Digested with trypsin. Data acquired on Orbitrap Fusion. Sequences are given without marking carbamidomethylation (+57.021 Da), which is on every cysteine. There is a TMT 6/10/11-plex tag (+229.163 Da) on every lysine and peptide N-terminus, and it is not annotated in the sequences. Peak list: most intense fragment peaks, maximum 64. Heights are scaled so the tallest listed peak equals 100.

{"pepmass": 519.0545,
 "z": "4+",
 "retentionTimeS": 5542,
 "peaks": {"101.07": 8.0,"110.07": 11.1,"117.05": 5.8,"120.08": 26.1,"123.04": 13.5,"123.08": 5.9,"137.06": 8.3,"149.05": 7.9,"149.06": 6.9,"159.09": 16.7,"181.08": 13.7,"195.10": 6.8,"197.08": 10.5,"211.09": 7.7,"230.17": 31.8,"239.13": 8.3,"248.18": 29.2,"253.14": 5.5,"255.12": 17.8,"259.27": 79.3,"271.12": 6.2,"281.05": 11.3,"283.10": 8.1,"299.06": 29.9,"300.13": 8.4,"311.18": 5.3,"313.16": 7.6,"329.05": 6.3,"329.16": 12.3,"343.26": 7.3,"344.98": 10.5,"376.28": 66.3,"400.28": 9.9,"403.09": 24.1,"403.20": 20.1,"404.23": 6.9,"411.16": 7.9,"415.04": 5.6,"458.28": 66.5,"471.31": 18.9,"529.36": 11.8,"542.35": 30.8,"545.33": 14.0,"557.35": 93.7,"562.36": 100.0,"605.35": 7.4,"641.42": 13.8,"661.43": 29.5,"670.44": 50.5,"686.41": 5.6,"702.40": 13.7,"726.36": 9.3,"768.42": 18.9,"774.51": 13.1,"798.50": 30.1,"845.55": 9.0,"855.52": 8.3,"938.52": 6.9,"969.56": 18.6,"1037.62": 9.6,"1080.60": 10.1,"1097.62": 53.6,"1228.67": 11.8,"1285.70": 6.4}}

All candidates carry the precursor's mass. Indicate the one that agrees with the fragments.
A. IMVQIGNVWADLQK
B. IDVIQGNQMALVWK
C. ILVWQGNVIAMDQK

B, which is IDVIQGNQMALVWK. Matched b and y ion counts: 2 for A, 14 for B and 2 for C.

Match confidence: firm, 99%
Identified fragments:
mz,ion
101.07,immonium Q
159.09,immonium W
230.17,whole tag
300.13,int. QGN
343.26,b1
376.28,y1
458.28,b2
529.36,a3
545.33,y2-NH3
557.35,b3
562.36,y2
661.43,y3
670.44,b4
774.51,y4
798.50,b5
845.55,y5
855.52,b6
969.56,b7
1080.60,b8-NH3
1097.62,b8
1228.67,b9